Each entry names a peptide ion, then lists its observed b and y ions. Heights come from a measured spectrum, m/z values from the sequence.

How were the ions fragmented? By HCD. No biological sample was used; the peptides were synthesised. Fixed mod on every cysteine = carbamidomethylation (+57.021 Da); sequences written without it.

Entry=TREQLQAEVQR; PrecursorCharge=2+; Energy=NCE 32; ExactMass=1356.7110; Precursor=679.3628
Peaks
m/z=175.12; ab=100; annotation=y1,
m/z=402.25; ab=67; annotation=y3,
m/z=602.33; ab=33; annotation=y5,
m/z=730.38; ab=33; annotation=y6,
m/z=956.48; ab=100; annotation=b8,
m/z=1055.55; ab=33; annotation=b9,
m/z=1100.57; ab=67; annotation=y9,
m/z=1183.61; ab=33; annotation=b10

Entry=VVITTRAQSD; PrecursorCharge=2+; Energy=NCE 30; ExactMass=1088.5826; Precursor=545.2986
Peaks
m/z=134.04; ab=2; annotation=y1,
m/z=199.14; ab=53; annotation=b2,
m/z=221.08; ab=9; annotation=y2,
m/z=312.23; ab=5; annotation=b3,
m/z=389.69; ab=2; annotation=y7²⁺,
m/z=446.23; ab=5; annotation=y8²⁺,
m/z=576.27; ab=4; annotation=y5,
m/z=670.42; ab=2; annotation=b6,
m/z=677.32; ab=19; annotation=y6,
m/z=778.37; ab=59; annotation=y7,
m/z=869.52; ab=7; annotation=b8,
m/z=891.45; ab=100; annotation=y8,
m/z=990.52; ab=7; annotation=y9

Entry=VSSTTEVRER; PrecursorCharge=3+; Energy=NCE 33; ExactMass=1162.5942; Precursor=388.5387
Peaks
m/z=175.12; ab=15; annotation=y1,
m/z=187.11; ab=5; annotation=b2,
m/z=280.17; ab=15; annotation=y4²⁺,
m/z=304.16; ab=4; annotation=y2,
m/z=344.69; ab=2; annotation=y5²⁺,
m/z=395.21; ab=6; annotation=y6²⁺,
m/z=445.74; ab=11; annotation=y7²⁺,
m/z=460.26; ab=1; annotation=y3,
m/z=489.25; ab=46; annotation=y8²⁺,
m/z=532.77; ab=100; annotation=y9²⁺,
m/z=559.33; ab=3; annotation=y4,
m/z=688.37; ab=2; annotation=y5,
m/z=789.42; ab=4; annotation=y6

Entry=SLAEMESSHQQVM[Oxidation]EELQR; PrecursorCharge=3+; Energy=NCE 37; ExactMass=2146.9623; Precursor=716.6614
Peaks
m/z=175.12; ab=24; annotation=y1,
m/z=201.12; ab=100; annotation=b2,
m/z=272.16; ab=24; annotation=b3,
m/z=303.18; ab=7; annotation=y2,
m/z=401.20; ab=4; annotation=b4,
m/z=416.26; ab=21; annotation=y3,
m/z=545.30; ab=19; annotation=y4,
m/z=657.32; ab=20; annotation=y10²⁺,
m/z=674.35; ab=25; annotation=y5,
m/z=700.83; ab=10; annotation=y11²⁺,
m/z=744.35; ab=10; annotation=y12²⁺,
m/z=808.87; ab=10; annotation=y13²⁺,
m/z=821.38; ab=23; annotation=y6,
m/z=874.39; ab=12; annotation=y14²⁺,
m/z=920.45; ab=16; annotation=y7,
m/z=974.43; ab=15; annotation=y16²⁺,
m/z=1048.51; ab=19; annotation=y8,
m/z=1176.57; ab=19; annotation=y9,
m/z=1313.63; ab=3; annotation=y10

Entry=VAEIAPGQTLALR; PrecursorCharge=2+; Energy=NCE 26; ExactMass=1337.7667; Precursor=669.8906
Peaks
m/z=171.11; ab=9; annotation=b2,
m/z=300.16; ab=22; annotation=b3,
m/z=359.24; ab=1; annotation=y3,
m/z=413.24; ab=10; annotation=b4,
m/z=428.26; ab=13; annotation=y8²⁺,
m/z=463.77; ab=8; annotation=y9²⁺,
m/z=484.28; ab=15; annotation=b5,
m/z=573.37; ab=2; annotation=y5,
m/z=584.84; ab=1; annotation=y11²⁺,
m/z=758.45; ab=3; annotation=y7,
m/z=855.50; ab=100; annotation=y8,
m/z=926.54; ab=31; annotation=y9,
m/z=1039.63; ab=7; annotation=y10,
m/z=1168.67; ab=3; annotation=y11

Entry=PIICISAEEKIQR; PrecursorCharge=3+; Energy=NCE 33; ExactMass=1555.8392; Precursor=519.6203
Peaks
m/z=175.12; ab=13; annotation=y1,
m/z=211.14; ab=62; annotation=b2,
m/z=272.68; ab=4; annotation=y4²⁺,
m/z=303.18; ab=18; annotation=y2,
m/z=324.23; ab=9; annotation=b3,
m/z=337.20; ab=4; annotation=y5²⁺,
m/z=416.26; ab=32; annotation=y3,
m/z=437.24; ab=10; annotation=y7²⁺,
m/z=480.76; ab=25; annotation=y8²⁺,
m/z=484.26; ab=14; annotation=b4,
m/z=537.30; ab=27; annotation=y9²⁺,
m/z=544.36; ab=24; annotation=y4,
m/z=597.34; ab=2; annotation=b5,
m/z=617.32; ab=85; annotation=y10²⁺,
m/z=673.40; ab=32; annotation=y5,
m/z=673.86; ab=77; annotation=y11²⁺,
m/z=684.37; ab=3; annotation=b6,
m/z=730.40; ab=19; annotation=y12²⁺,
m/z=802.44; ab=30; annotation=y6,
m/z=873.48; ab=33; annotation=y7,
m/z=960.51; ab=100; annotation=y8,
m/z=1073.59; ab=52; annotation=y9,
m/z=1233.63; ab=15; annotation=y10

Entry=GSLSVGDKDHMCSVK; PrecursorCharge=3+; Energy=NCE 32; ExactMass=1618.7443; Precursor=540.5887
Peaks
m/z=145.06; ab=7; annotation=b2,
m/z=147.11; ab=13; annotation=y1,
m/z=246.18; ab=3; annotation=y2,
m/z=258.14; ab=3; annotation=b3,
m/z=333.21; ab=3; annotation=y3,
m/z=345.18; ab=5; annotation=b4,
m/z=381.18; ab=1; annotation=y6²⁺,
m/z=493.24; ab=8; annotation=y4,
m/z=502.74; ab=10; annotation=y8²⁺,
m/z=560.25; ab=5; annotation=y9²⁺,
m/z=588.76; ab=55; annotation=y10²⁺,
m/z=624.28; ab=7; annotation=y5,
m/z=638.29; ab=37; annotation=y11²⁺,
m/z=681.81; ab=100; annotation=y12²⁺,
m/z=738.35; ab=18; annotation=y13²⁺,
m/z=761.34; ab=8; annotation=y6,
m/z=876.37; ab=8; annotation=y7,
m/z=1004.47; ab=2; annotation=y8,
m/z=1176.51; ab=5; annotation=y10

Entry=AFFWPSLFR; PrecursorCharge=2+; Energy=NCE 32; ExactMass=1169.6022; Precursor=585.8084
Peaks
m/z=175.12; ab=3; annotation=y1,
m/z=219.11; ab=25; annotation=b2,
m/z=310.18; ab=6; annotation=y5²⁺,
m/z=322.19; ab=1; annotation=y2,
m/z=366.18; ab=12; annotation=b3,
m/z=403.22; ab=2; annotation=y6²⁺,
m/z=435.27; ab=2; annotation=y3,
m/z=522.30; ab=4; annotation=y4,
m/z=552.26; ab=3; annotation=b4,
m/z=619.36; ab=100; annotation=y5,
m/z=805.44; ab=29; annotation=y6,
m/z=952.50; ab=24; annotation=y7

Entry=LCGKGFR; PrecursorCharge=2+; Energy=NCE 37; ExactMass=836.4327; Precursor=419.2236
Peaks
m/z=175.12; ab=33; annotation=y1,
m/z=254.16; ab=2; annotation=y4²⁺,
m/z=274.12; ab=5; annotation=b2,
m/z=282.67; ab=8; annotation=y5²⁺,
m/z=322.19; ab=5; annotation=y2,
m/z=362.68; ab=42; annotation=y6²⁺,
m/z=379.21; ab=48; annotation=y3,
m/z=507.30; ab=16; annotation=y4,
m/z=564.33; ab=100; annotation=y5,
m/z=724.36; ab=51; annotation=y6